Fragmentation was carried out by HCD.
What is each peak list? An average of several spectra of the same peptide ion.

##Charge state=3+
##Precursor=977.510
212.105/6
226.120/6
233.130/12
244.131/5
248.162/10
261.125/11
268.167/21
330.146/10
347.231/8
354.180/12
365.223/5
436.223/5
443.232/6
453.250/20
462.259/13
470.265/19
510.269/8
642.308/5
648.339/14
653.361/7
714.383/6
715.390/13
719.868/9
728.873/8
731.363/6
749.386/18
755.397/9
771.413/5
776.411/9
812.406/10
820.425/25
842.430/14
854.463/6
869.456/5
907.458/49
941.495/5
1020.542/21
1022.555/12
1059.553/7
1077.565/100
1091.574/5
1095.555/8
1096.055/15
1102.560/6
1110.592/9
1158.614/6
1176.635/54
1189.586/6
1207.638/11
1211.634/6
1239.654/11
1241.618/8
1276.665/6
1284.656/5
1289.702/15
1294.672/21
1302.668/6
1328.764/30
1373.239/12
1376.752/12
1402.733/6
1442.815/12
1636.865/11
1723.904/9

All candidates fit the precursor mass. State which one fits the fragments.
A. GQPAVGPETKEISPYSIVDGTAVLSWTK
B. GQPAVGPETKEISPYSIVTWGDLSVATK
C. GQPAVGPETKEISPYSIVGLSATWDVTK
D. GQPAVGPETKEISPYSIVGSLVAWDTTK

Chosen: C (GQPAVGPETKEISPYSIVGLSATWDVTK). Match counts for b and y ions: 14 for A, 14 for B, 21 for C and 16 for D.

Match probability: 99%
Annotation:
226.120 → int QP
233.130 → int PY-CO
248.162 → y2
261.125 → int PY
268.167 → int PAV
347.231 → y3
354.180 → b4
436.223 → b5-NH3
453.250 → b5
462.259 → y4
510.269 → b6
648.339 → y5
749.386 → y6
812.406 → b16-H2O²⁺
820.425 → y7
907.458 → y8
1020.542 → y9
1059.553 → y10-H2O
1077.565 → y10
1091.574 → b22²⁺
1158.614 → y11-H2O
1176.635 → y11
1207.638 → b12
1239.654 → y23²⁺
1276.665 → b13-H2O
1294.672 → b13
1373.239 → y26²⁺
1376.752 → y13
1636.865 → y15
1723.904 → y16